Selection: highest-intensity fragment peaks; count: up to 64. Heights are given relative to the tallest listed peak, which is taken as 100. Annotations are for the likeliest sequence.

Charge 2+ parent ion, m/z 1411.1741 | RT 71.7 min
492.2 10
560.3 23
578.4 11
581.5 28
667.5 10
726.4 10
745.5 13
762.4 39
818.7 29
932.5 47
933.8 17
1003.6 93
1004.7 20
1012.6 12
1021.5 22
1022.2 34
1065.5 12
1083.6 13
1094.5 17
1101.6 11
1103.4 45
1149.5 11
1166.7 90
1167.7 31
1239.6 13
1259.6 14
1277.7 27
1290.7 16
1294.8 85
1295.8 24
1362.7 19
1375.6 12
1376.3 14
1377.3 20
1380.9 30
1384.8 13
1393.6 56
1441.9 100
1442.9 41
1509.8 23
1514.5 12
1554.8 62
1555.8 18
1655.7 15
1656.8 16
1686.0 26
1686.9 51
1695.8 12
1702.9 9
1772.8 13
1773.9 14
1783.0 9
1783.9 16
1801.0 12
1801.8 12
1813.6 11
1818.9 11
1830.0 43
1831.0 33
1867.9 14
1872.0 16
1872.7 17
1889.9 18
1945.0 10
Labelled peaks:
ion	m/z
y(8)+	932.5
y(9)+ +A	1003.6
y(10)+ +Y	1166.7
y(11)+ +Q	1294.8
y(12)+ +F	1441.9
y(13)+ +L	1554.8
y(14)+ +M	1686.0
y(15)+ +S	1772.8
y(16)+ +G	1830.0
y(17)+ +D	1945.0
y(19)++ +YP	1103.4
b(13)+	1380.9
b(16)+ +FQY	1818.9
b(17)+ +A	1889.9
y(11)-NH3+	1277.7
y(18)-H2O++	1012.6
b(7)-H2O+	762.4
b(13)-H2O+	1362.7
b(14)-H2O+	1509.8
b(16)-H2O+	1801.0
b(17)-H2O+	1872.0
a(10)+ or y(18)++	1021.5
y(22)++ or a(12)+	1239.6
y(9)+ iso1	1004.7
y(10)+ iso1	1167.7
y(11)+ iso1	1295.8
y(12)+ iso1	1442.9
y(13)+ iso1	1555.8
y(15)+ iso1	1773.9
b(16)-H2O+ iso1	1801.8
y(16)+ iso1	1831.0
Peptide candidates:
* ELTTTAYPDGSMLFQYANNTSILDR (prob. 0.99)
Formula: C123H189N31O43S | Calculated mass: 2820.3276 Da | Intensity explained: 64% | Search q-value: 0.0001 | Source protein: Manganese/iron superoxide dismutase C-terminal domain-containing protein (Tb04.26G5.610, Q585I1) | Protein positions: 394-418 | Organism: Trypanosoma brucei | Stretches of unproven order: E1-A6, Y7-P8, N18-R25

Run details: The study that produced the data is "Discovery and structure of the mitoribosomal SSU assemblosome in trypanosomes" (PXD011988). In terms of species, the sample is from Trypanosoma brucei brucei TREU927. Conditions of this sample: strain: TREU927; material: affinity-purified mitoribosomal small subunit assembly intermediate. Proteins were digested with trypsin. The data come from LTQ Orbitrap Elite. MS2 resolution: low (0.5 m/z tolerance).